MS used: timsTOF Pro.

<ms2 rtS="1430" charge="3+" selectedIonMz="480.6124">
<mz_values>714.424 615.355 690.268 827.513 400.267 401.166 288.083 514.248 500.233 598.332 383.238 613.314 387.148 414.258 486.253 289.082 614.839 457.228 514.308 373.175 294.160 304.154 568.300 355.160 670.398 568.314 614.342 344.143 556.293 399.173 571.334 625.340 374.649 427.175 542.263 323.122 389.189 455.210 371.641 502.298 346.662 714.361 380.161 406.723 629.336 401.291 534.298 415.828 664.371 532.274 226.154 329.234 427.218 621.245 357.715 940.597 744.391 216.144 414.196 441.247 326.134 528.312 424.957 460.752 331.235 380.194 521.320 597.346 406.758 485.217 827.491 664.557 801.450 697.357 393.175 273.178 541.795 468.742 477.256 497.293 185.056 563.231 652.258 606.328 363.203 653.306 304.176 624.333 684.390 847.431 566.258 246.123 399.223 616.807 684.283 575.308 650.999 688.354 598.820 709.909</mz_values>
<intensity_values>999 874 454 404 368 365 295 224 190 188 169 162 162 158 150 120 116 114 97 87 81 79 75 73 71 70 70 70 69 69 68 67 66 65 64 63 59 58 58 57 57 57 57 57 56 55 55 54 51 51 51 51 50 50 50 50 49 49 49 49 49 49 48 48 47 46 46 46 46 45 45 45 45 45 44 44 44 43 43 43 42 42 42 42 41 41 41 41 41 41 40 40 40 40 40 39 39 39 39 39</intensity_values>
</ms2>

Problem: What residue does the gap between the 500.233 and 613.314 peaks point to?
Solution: Delta = 113.081; match: leucine or isoleucine (L/I) (residue mass 113.084).

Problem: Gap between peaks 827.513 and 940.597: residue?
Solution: Peak-to-peak difference 113.084; matches leucine or isoleucine (L/I), residue mass 113.084.

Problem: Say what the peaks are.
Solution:
internal GDD	288.083
internal DDL	344.143
y6²⁺	357.715
y3-NH3	383.238
internal VGDD	387.148
y3	400.267
internal GDDL	401.166
y7²⁺	414.258
internal TNPK	441.247
internal DDLL	457.228
b5	500.233
y4	514.308
y9²⁺	528.312
y5-H2O	597.346
y5-NH3	598.332
b6	613.314
y11²⁺	614.342
y5	615.355
y6	714.424
y7	827.513
y8	940.597

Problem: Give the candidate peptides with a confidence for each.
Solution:
1) IVGDDLLVTNPKR - 0.98

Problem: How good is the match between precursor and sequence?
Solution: Calculated m/z: 480.6121; error: +0.7 ppm.